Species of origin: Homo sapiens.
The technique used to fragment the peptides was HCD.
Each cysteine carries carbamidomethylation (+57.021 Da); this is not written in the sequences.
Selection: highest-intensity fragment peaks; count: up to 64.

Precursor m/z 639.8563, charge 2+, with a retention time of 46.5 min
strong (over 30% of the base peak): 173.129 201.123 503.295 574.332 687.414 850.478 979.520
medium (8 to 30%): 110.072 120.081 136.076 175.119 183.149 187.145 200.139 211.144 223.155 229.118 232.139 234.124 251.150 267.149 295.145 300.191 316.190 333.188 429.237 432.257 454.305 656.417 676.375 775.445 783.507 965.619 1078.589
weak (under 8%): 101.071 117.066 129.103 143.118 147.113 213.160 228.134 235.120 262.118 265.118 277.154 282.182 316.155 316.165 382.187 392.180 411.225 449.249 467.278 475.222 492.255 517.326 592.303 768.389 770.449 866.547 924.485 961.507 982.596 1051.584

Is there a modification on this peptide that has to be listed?
The answer is no.

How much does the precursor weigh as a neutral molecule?
1277.698 Da, the result of (m/z minus 1.00728) times 2.

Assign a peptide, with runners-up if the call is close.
{"SLVEYLAAVTGR": "firm"}

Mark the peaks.
Y immonium 136.076
a2 173.129
y1 175.119
b2 201.123
LV internal 213.160
VE internal 229.118
y2 232.139
YL internal 277.154
b3-H2O 282.182
b3 300.191
y3-NH3 316.165
y3 333.188
VEY internal 392.180
b4-H2O 411.225
b4 429.237
y4 432.257
y5 503.295
y6 574.332
b5 592.303
y7 687.414
y8 850.478
y9-H2O 961.507
y9 979.520
y10 1078.589

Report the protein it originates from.
Midasin (MDN1, Q9NU22), residues 337 to 348.